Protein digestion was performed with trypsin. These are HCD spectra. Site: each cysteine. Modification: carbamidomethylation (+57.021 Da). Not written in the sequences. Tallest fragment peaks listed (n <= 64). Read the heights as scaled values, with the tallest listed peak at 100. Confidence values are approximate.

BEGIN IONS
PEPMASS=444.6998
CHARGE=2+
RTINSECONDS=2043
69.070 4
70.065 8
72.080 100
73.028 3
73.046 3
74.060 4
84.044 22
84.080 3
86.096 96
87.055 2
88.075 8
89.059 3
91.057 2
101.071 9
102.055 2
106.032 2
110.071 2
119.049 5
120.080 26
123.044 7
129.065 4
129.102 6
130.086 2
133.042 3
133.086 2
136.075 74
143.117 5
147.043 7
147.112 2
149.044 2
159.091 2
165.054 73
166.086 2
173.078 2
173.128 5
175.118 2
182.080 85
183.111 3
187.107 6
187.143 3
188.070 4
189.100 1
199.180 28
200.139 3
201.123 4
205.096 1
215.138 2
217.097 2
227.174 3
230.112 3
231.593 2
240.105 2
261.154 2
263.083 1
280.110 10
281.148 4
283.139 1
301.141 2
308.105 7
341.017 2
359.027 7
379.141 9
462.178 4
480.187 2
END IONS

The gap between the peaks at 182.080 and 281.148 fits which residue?
The spacing comes out at 99.068. That corresponds to valine (V), residue mass 99.068.

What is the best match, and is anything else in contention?
CFATQVY
Match confidence: good, 90%

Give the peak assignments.
182.080 (y_1), 281.148 (y_2), 308.105 (b_2), 379.141 (b_3), 480.187 (b_4), 462.178 (b_4-H2O), 133.042 (a_1), 280.110 (a_2), 230.112 (int. TQ), 72.080 (V immonium), 74.060 (T immonium), 84.044 (Q-NH3 immonium), 101.071 (Q immonium), 120.080 (F immonium), 136.075 (Y immonium)

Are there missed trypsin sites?
The peptide contains none.

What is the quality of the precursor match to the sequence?
That is an error of +0.3 ppm, since the calculated m/z is 444.6996.